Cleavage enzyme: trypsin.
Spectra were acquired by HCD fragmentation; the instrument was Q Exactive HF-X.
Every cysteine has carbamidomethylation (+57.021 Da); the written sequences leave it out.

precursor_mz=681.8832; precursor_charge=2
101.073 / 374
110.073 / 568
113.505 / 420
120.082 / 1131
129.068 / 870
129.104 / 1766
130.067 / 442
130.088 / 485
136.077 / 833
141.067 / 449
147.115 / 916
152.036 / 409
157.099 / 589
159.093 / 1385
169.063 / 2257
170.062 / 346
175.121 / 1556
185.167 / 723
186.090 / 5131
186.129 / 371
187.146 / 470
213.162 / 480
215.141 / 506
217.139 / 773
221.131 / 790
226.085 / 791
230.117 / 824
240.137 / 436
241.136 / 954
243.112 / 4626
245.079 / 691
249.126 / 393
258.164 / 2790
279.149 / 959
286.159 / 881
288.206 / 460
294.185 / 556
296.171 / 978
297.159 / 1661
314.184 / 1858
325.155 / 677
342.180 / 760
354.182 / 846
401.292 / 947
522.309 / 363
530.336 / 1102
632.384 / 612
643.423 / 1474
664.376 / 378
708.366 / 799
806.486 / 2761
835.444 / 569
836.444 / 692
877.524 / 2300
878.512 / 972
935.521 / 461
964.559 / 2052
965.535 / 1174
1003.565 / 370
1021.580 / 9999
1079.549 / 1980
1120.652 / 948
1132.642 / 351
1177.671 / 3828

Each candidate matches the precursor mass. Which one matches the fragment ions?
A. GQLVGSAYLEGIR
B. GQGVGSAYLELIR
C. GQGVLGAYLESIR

B
Number of matched b and y ions: 4 for A, 14 for B and 8 for C.

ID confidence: confident, 99%
Marked peaks:
101.073 imm(Q)
129.104 GV-CO internal
136.077 imm(Y)
157.099 GV internal
169.063 b2-NH3
175.121 y1
186.090 b2
226.085 b3-NH3
243.112 b3
288.206 y2
314.184 a4
325.155 b4-NH3
342.180 b4
401.292 y3
530.336 y4
643.423 y5
806.486 y6
877.524 y7
964.559 y8
1003.565 y9-H2O
1021.580 y9
1120.652 y10
1177.671 y11